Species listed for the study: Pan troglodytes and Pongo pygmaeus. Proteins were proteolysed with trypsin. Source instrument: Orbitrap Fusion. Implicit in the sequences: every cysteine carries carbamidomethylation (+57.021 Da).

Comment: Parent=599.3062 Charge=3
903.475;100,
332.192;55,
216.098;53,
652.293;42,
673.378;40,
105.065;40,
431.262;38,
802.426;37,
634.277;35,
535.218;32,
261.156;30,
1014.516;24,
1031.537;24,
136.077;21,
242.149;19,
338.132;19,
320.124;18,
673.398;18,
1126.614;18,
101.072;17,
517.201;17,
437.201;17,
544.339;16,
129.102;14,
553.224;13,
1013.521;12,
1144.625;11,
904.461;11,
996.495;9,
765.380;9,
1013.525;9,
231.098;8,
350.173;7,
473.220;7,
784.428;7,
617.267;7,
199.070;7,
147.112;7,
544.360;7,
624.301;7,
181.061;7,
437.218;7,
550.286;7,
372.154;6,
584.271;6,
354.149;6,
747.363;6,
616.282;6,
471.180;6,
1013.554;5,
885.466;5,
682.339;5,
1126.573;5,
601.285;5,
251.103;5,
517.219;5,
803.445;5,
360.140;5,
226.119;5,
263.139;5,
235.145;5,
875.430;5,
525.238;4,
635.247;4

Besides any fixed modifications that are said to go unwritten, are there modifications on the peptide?
No modifications to list.

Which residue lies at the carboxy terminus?
Lysine (K)

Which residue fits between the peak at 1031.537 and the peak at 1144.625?
That is a gap of 113.088, so it matches leucine or isoleucine (L/I) (residue mass 113.084).

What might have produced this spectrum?
SQSSYVLQTEELVANK (confident)

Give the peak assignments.
147.112 is y1+, 261.156 is y2+, 332.192 is y3+, 431.262 is y4+, 544.339 is y5+, 673.378 is y6+, 802.426 is y7+, 903.475 is y8+, 1031.537 is y9+, 1144.625 is y10+, 216.098 is b2+, 553.224 is b5+, 652.293 is b6+, 765.380 is b7+, 129.102 is y1-H2O+, 784.428 is y7-H2O+, 885.466 is y8-H2O+, 1013.525 is y9-H2O+, 1014.516 is y9-NH3+, 1126.614 is y10-H2O+, 199.070 is b2-NH3+, 372.154 is b4-H2O+, 535.218 is b5-H2O+, 634.277 is b6-H2O+, 747.363 is b7-H2O+, 875.430 is b8-H2O+, 624.301 is a6+, 231.098 is internal TE, 235.145 is internal YV-CO, 242.149 is internal LQ, 251.103 is internal SY, 263.139 is internal YV, 320.124 is internal SSY-H2O, 338.132 is internal SSY, 350.173 is internal SYV, 360.140 is internal TEE, 437.201 is internal SSYV, 473.220 is internal TEEL, 101.072 is Q immonium, 136.077 is Y immonium

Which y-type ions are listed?
y1, y2, y3, y4, y5, y6, y7, y8, y9 and y10.

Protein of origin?
Semenogelin-2 (SEMG2, P0C7A5, Pongo pygmaeus), residues 190 to 205 (shared; other genes: 2).